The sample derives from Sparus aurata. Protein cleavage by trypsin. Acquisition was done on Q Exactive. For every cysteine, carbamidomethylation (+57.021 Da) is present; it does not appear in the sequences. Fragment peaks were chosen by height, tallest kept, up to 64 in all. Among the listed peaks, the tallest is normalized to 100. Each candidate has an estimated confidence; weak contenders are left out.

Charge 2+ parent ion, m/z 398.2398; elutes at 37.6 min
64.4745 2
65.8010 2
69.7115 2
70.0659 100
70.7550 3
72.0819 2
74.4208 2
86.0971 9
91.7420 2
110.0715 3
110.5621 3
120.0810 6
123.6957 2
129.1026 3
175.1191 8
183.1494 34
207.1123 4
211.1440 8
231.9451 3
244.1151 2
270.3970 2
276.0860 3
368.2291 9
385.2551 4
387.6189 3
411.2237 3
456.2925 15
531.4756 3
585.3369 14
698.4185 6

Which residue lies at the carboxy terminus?
Residue: arginine (R).

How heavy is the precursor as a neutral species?
In daltons, 794.465, from (m/z − 1.00728) × 2.

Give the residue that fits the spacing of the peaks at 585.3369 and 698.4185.
For a gap of 113.0816, the match is leucine or isoleucine (L/I), with residue mass 113.0841.

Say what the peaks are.
175.12 = y1 +R; 385.26 = y3 +PL; 456.29 = y4 +A; 585.34 = y5 +E; 698.42 = y6 +L; 211.14 = b2 +PL; 411.22 = b4 +EA; 368.23 = y3-NH3; 183.15 = a2; 70.07 = imm(P); 86.10 = imm(L/I)

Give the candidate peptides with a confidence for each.
PLEAPLR
Estimated probability: 98%

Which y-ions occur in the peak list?
y1, y3, y4, y5 and y6.

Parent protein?
Zinc finger homeobox protein 3-like (si:ch211-261d7.3, A0A671XIV5), residues 313 to 319 (not unique: other genes encoding it, 1).

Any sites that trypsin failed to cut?
None present.